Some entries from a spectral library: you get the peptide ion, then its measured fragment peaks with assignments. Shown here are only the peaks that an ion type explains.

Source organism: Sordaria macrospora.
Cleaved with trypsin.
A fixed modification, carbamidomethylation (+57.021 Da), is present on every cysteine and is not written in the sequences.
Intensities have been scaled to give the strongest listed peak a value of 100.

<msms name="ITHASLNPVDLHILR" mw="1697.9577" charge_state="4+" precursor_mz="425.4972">
<msms>
<p mass="766.454" h="100" assignment="y6"/>
<p mass="538.346" h="63" assignment="y4"/>
<p mass="651.428" h="46" assignment="y5"/>
<p mass="865.524" h="41" assignment="y7"/>
<p mass="401.286" h="37" assignment="y3"/>
<p mass="510.267" h="29" assignment="b5"/>
<p mass="492.255" h="28" assignment="b5-H2O"/>
<p mass="312.155" h="24" assignment="PVD internal"/>
<p mass="288.203" h="20" assignment="y2"/>
<p mass="175.119" h="19" assignment="y1"/>
<p mass="595.356" h="16" assignment="y10 2+"/>
<p mass="605.338" h="13" assignment="b6-H2O"/>
<p mass="423.234" h="13" assignment="b4"/>
<p mass="209.103" h="12" assignment="HA internal"/>
<p mass="239.114" h="12" assignment="TH internal"/>
<p mass="352.198" h="11" assignment="b3"/>
<p mass="197.128" h="11" assignment="b2-H2O"/>
<p mass="397.183" h="9" assignment="THAS internal"/>
<p mass="251.150" h="8" assignment="LH internal"/>
<p mass="623.349" h="7" assignment="b6"/>
<p mass="310.150" h="7" assignment="THA internal"/>
<p mass="296.133" h="5" assignment="HAS internal"/>
<p mass="366.176" h="5" assignment="DLH internal"/>
<p mass="321.530" h="5" assignment="y8 3+"/>
<p mass="334.185" h="4" assignment="b3-H2O"/>
<p mass="737.389" h="3" assignment="b7"/>
<p mass="465.243" h="3" assignment="VDLH internal"/>
<p mass="201.123" h="3" assignment="SL internal"/>
<p mass="749.432" h="2" assignment="y6-NH3"/>
<p mass="364.235" h="2" assignment="LHI internal"/>
</msms>
</msms>
P(correct): 99%

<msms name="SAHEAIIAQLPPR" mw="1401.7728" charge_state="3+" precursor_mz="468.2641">
<msms>
<p mass="369.224" h="100" assignment="y3"/>
<p mass="609.300" h="75" assignment="b6"/>
<p mass="496.214" h="56" assignment="b5"/>
<p mass="482.310" h="47" assignment="y4"/>
<p mass="722.382" h="36" assignment="b7"/>
<p mass="175.119" h="32" assignment="y1"/>
<p mass="681.406" h="30" assignment="y6"/>
<p mass="793.419" h="18" assignment="b8"/>
<p mass="352.197" h="16" assignment="y3-NH3"/>
<p mass="593.345" h="15" assignment="y5-NH3"/>
<p mass="425.176" h="15" assignment="b4"/>
<p mass="272.172" h="15" assignment="y2"/>
<p mass="200.103" h="14" assignment="AQ internal"/>
<p mass="581.303" h="14" assignment="a6"/>
<p mass="185.115" h="13" assignment="y3 2+"/>
<p mass="921.469" h="12" assignment="b9"/>
<p mass="101.069" h="11" assignment="immonium Q"/>
<p mass="664.378" h="9" assignment="y6-NH3"/>
<p mass="110.071" h="8" assignment="immonium H"/>
<p mass="351.214" h="6" assignment="y3-H2O"/>
<p mass="591.288" h="4" assignment="b6-H2O"/>
<p mass="296.135" h="3" assignment="b3"/>
<p mass="694.384" h="3" assignment="a7"/>
<p mass="267.110" h="3" assignment="HE internal"/>
<p mass="242.150" h="3" assignment="QL internal"/>
</msms>
</msms>
P(correct): 99%

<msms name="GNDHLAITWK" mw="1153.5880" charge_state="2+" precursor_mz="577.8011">
<msms>
<p mass="159.092" h="100" assignment="immonium W"/>
<p mass="147.113" h="83" assignment="y1"/>
<p mass="129.103" h="69" assignment="y1-H2O"/>
<p mass="608.279" h="65" assignment="b6"/>
<p mass="333.192" h="65" assignment="y2"/>
<p mass="130.086" h="57" assignment="y1-NH3"/>
<p mass="618.363" h="55" assignment="y5"/>
<p mass="731.446" h="54" assignment="y6"/>
<p mass="537.242" h="52" assignment="b5"/>
<p mass="721.365" h="51" assignment="b7"/>
<p mass="434.239" h="47" assignment="y3"/>
<p mass="84.081" h="44" assignment="immonium K-NH3"/>
<p mass="804.399" h="43" assignment="b8-H2O"/>
<p mass="86.097" h="38" assignment="immonium L/I"/>
<p mass="424.157" h="37" assignment="b4"/>
<p mass="110.072" h="34" assignment="immonium H"/>
<p mass="509.248" h="33" assignment="a5"/>
<p mass="396.163" h="33" assignment="a4"/>
<p mass="434.754" h="31" assignment="y7 2+"/>
<p mass="822.412" h="30" assignment="b8"/>
<p mass="172.072" h="18" assignment="b2"/>
<p mass="288.134" h="17" assignment="TW internal"/>
<p mass="547.325" h="16" assignment="y4"/>
<p mass="868.509" h="14" assignment="y7"/>
<p mass="316.165" h="13" assignment="y2-NH3"/>
<p mass="253.093" h="13" assignment="DH internal"/>
<p mass="260.140" h="12" assignment="TW-CO internal"/>
<p mass="569.292" h="11" assignment="parent-NH3 2+"/>
<p mass="251.151" h="11" assignment="HL internal"/>
<p mass="549.290" h="9" assignment="y9 2+"/>
<p mass="591.250" h="8" assignment="b6-NH3"/>
<p mass="315.181" h="8" assignment="y2-H2O"/>
<p mass="437.215" h="7" assignment="DHLA internal"/>
<p mass="225.099" h="7" assignment="DH-CO internal"/>
<p mass="990.474" h="7" assignment="b9-H2O"/>
<p mass="366.176" h="7" assignment="DHL internal"/>
<p mass="805.390" h="6" assignment="b8-NH3"/>
<p mass="520.214" h="6" assignment="b5-NH3"/>
<p mass="407.130" h="5" assignment="b4-NH3"/>
</msms>
</msms>
P(correct): 99%

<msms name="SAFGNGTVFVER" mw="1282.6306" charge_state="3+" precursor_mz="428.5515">
<msms>
<p mass="550.298" h="100" assignment="y4"/>
<p mass="120.081" h="75" assignment="immonium F"/>
<p mass="131.082" h="46" assignment="a2"/>
<p mass="403.230" h="40" assignment="y3"/>
<p mass="649.367" h="36" assignment="y5"/>
<p mass="175.119" h="24" assignment="y1"/>
<p mass="159.076" h="23" assignment="b2"/>
<p mass="304.162" h="20" assignment="y2"/>
<p mass="219.149" h="15" assignment="VF-CO internal"/>
<p mass="205.097" h="6" assignment="FG internal"/>
<p mass="617.267" h="6" assignment="b7-H2O"/>
<p mass="287.134" h="6" assignment="y2-NH3"/>
<p mass="247.143" h="6" assignment="VF internal"/>
<p mass="459.194" h="6" assignment="b5-H2O"/>
<p mass="978.491" h="5" assignment="y9"/>
<p mass="960.485" h="4" assignment="y9-H2O"/>
<p mass="807.432" h="4" assignment="y7"/>
<p mass="533.274" h="4" assignment="y4-NH3"/>
<p mass="319.139" h="4" assignment="FGN internal"/>
<p mass="275.653" h="3" assignment="y4 2+"/>
<p mass="618.251" h="2" assignment="b7-NH3"/>
<p mass="158.092" h="2" assignment="y1-NH3"/>
<p mass="750.411" h="2" assignment="y6"/>
<p mass="386.203" h="2" assignment="y3-NH3"/>
<p mass="789.418" h="2" assignment="y7-H2O"/>
<p mass="477.212" h="2" assignment="b5"/>
<p mass="376.161" h="2" assignment="FGNG internal"/>
<p mass="201.123" h="2" assignment="TV internal"/>
<p mass="172.072" h="1" assignment="GN internal"/>
<p mass="716.339" h="1" assignment="b8-H2O"/>
<p mass="177.102" h="1" assignment="FG-CO internal"/>
<p mass="306.145" h="1" assignment="b3"/>
<p mass="229.118" h="1" assignment="VE internal"/>
<p mass="460.187" h="1" assignment="b5-NH3"/>
</msms>
</msms>
P(correct): 99%

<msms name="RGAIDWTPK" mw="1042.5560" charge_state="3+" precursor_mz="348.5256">
<msms>
<p mass="285.166" h="100" assignment="b3"/>
<p mass="86.097" h="85" assignment="immonium L/I"/>
<p mass="244.165" h="79" assignment="y2"/>
<p mass="257.171" h="45" assignment="a3"/>
<p mass="513.279" h="41" assignment="b5"/>
<p mass="398.250" h="38" assignment="b4"/>
<p mass="370.255" h="36" assignment="a4"/>
<p mass="88.040" h="30" assignment="immonium D"/>
<p mass="159.091" h="28" assignment="immonium W"/>
<p mass="345.212" h="22" assignment="y3"/>
<p mass="646.316" h="19" assignment="y5"/>
<p mass="129.102" h="16" assignment="y1-H2O"/>
<p mass="147.113" h="15" assignment="y1"/>
<p mass="226.155" h="12" assignment="y2-H2O"/>
<p mass="531.293" h="11" assignment="y4"/>
<p mass="214.129" h="10" assignment="b2"/>
<p mass="84.081" h="10" assignment="immonium K-NH3"/>
<p mass="274.117" h="7" assignment="DW-CO internal"/>
<p mass="130.086" h="6" assignment="y1-NH3"/>
<p mass="257.635" h="5" assignment="y4-NH3 2+"/>
<p mass="496.246" h="5" assignment="b5-NH3"/>
<p mass="74.061" h="5" assignment="y1 2+"/>
<p mass="302.113" h="4" assignment="DW internal"/>
<p mass="628.305" h="3" assignment="y5-H2O"/>
<p mass="197.103" h="2" assignment="b2-NH3"/>
<p mass="101.107" h="2" assignment="immonium K"/>
<p mass="171.112" h="2" assignment="TP-CO internal"/>
<p mass="403.159" h="2" assignment="DWT internal"/>
<p mass="199.106" h="2" assignment="TP internal"/>
<p mass="699.348" h="2" assignment="b6"/>
<p mass="381.222" h="1" assignment="b4-NH3"/>
<p mass="229.119" h="1" assignment="ID internal"/>
</msms>
</msms>
P(correct): 99%

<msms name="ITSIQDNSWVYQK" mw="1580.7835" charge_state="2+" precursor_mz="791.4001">
<msms>
<p mass="284.160" h="100" assignment="b3-H2O"/>
<p mass="438.235" h="95" assignment="y3"/>
<p mass="1039.482" h="91" assignment="y8"/>
<p mass="1167.543" h="87" assignment="y9"/>
<p mass="1150.518" h="58" assignment="y9-NH3"/>
<p mass="1367.659" h="53" assignment="y11"/>
<p mass="187.144" h="46" assignment="a2"/>
<p mass="173.128" h="46" assignment="SI-CO internal"/>
<p mass="537.303" h="45" assignment="y4"/>
<p mass="215.139" h="38" assignment="b2"/>
<p mass="924.456" h="34" assignment="y7"/>
<p mass="197.128" h="32" assignment="b2-H2O"/>
<p mass="723.383" h="26" assignment="y5"/>
<p mass="147.113" h="23" assignment="y1"/>
<p mass="810.413" h="22" assignment="y6"/>
<p mass="258.144" h="21" assignment="y2-NH3"/>
<p mass="275.171" h="20" assignment="y2"/>
<p mass="1280.617" h="19" assignment="y10"/>
<p mass="397.244" h="17" assignment="b4-H2O"/>
<p mass="292.128" h="17" assignment="YQ internal"/>
<p mass="129.102" h="17" assignment="y1-H2O"/>
<p mass="575.270" h="16" assignment="y9-H2O 2+"/>
<p mass="136.075" h="16" assignment="immonium Y"/>
<p mass="257.161" h="13" assignment="y2-H2O"/>
<p mass="302.171" h="13" assignment="b3"/>
<p mass="130.086" h="12" assignment="y1-NH3"/>
<p mass="201.123" h="12" assignment="SI internal"/>
<p mass="242.150" h="9" assignment="IQ internal"/>
<p mass="244.092" h="8" assignment="QD internal"/>
<p mass="171.077" h="6" assignment="TS-H2O internal"/>
<p mass="159.092" h="6" assignment="immonium W"/>
<p mass="503.187" h="6" assignment="DNSW internal"/>
<p mass="430.228" h="6" assignment="TSIQ internal"/>
<p mass="329.181" h="6" assignment="SIQ internal"/>
<p mass="189.087" h="5" assignment="TS internal"/>
</msms>
</msms>
P(correct): 99%